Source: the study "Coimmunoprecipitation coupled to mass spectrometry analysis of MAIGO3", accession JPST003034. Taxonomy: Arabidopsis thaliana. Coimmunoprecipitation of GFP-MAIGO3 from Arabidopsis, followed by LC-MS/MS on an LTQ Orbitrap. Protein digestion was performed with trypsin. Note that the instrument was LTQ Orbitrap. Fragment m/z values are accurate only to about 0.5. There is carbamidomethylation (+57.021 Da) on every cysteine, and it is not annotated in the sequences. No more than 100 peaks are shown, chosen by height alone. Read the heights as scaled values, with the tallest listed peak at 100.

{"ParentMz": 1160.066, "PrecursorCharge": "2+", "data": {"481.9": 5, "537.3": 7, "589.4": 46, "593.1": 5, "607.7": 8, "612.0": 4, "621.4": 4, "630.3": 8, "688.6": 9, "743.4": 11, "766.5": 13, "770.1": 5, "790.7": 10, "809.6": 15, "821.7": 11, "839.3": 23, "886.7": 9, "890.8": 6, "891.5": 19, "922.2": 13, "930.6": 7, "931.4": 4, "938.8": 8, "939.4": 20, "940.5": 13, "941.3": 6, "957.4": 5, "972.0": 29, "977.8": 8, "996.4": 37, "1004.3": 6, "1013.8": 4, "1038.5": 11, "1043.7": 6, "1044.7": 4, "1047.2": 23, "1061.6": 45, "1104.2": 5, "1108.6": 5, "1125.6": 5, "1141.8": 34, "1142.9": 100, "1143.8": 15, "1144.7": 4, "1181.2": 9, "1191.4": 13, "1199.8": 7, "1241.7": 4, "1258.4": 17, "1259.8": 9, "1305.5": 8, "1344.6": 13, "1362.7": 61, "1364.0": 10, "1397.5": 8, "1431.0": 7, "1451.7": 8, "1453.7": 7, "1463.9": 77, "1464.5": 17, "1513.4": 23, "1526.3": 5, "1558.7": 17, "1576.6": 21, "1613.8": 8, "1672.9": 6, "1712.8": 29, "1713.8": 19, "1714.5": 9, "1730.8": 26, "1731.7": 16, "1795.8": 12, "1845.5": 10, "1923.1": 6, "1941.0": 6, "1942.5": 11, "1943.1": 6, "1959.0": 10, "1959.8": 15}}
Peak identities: y5 = 589.4 | y6 = 688.6 | b7 = 743.4 | b9-H2O = 939.4 | b9 = 957.4 | y19^2+ or b10-H2O = 996.4 | y10-H2O = 1043.7 | y20^2+ = 1047.2 | y10 = 1061.6 | b11-H2O = 1125.6 | b12-NH3 = 1241.7 | y12 = 1305.5 | y13-H2O = 1344.6 | y13 = 1362.7 | y14 = 1463.9 | y15 = 1576.6 | b16-H2O = 1613.8 | b17-H2O = 1712.8 | b17 = 1730.8 | b17 13C = 1731.7 | b19-H2O = 1941.0 | b19 = 1959.0
Candidates: {"LLTGENDLTGEDGNTTVDIVSR": "99%"}
Modifications: none
Bonds covered: 9 of 21
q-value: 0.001
Observed mass: 2318.117 Da